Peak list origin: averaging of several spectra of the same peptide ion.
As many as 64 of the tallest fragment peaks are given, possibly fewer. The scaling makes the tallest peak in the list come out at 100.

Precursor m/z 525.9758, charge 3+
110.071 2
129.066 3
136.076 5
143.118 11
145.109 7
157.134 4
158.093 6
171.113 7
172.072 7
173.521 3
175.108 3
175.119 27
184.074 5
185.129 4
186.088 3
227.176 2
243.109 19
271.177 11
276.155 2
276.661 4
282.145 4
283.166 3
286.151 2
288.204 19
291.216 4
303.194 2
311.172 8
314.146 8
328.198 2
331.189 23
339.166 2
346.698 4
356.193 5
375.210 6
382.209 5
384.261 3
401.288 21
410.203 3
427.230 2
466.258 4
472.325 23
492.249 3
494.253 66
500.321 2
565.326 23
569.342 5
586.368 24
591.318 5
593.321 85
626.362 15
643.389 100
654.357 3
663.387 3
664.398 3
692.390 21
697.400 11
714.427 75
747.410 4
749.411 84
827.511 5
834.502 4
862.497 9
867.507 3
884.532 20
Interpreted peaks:
129.07	internal AG
136.08	immonium Y
143.12	internal GL-28
145.11	intact tag
157.13	internal LA-28
158.09	y1-17
171.11	internal GL
172.07	internal GN
175.12	y1
185.13	internal LA
186.09	internal NA
227.18	internal IL
243.11	internal AGN
271.18	y2-17
288.20	y2
303.19	a1
314.15	internal AGNA
331.19	b1
356.19	internal LAGN
384.26	y3-17
401.29	y3
466.26	a2
472.33	y4
494.25	b2
565.33	a3
569.34	y5-17
586.37	y5
593.32	b3
626.36	y6-17
643.39	y6
664.40	a4
692.39	b4
697.40	y7-17
714.43	y7
749.41	b5
827.51	y8
834.50	a6
862.50	b6
867.51	y9-17
884.53	y9
Top candidate: [iTRAQ4plex]-WYVVGLAGNAILR
Chance of being right: 0.99
Calculated monoisotopic mass: 1574.9055 Da
Share of listed intensity explained: 90%
Cleavages seen: 12 of 12

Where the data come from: The sample is from Plasmodium falciparum. The fragmentation method was HCD.